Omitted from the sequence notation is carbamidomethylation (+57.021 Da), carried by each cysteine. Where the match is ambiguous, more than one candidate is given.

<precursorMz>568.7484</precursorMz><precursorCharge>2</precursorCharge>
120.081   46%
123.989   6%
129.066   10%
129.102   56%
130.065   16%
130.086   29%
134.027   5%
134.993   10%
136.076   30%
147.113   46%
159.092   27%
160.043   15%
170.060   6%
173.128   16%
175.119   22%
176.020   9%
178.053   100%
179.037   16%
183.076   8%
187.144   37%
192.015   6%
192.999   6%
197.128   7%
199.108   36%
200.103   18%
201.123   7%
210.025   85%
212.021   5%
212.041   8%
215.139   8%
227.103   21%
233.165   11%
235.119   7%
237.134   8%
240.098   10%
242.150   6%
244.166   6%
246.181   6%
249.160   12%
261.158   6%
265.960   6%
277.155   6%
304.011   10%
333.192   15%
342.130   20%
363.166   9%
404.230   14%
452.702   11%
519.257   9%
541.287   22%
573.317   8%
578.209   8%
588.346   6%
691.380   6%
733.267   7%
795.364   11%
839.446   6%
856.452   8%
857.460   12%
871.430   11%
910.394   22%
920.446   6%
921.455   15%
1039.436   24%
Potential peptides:
* PEDFEDAWK (prob. 99%)
PTMs: none
Chemical formula: C52H69N11O18
Calculated mass: 1135.4822 Da
Intensity explained: 36%
Cleavages seen: 7 of 8
Protein: Transducin-like enhancer protein 6 (TLE6, Q9H808)
Position in protein: 251-259
Peptide ends: one end was not made by the enzyme
Fragment annotation: y1-H2O (129.102); immonium F (120.081); y1 (147.113); a2 (199.108); y1-NH3 (130.086); immonium W (159.092); y8 (1039.436); y7 (910.394); b2 (227.103); b3 (342.130); y2 (333.192); y3 (404.230); y6 (795.364); y4 (519.257); b6 (733.267)

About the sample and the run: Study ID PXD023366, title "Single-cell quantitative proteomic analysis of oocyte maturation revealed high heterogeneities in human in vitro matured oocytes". The sample was prepared from Homo sapiens. Conditions of this sample: material: oocyte (single cell); time: metaphase II; treatment: in vivo maturation. Digestion protease: trypsin. Instrument: Q Exactive HF (fragmentation by HCD).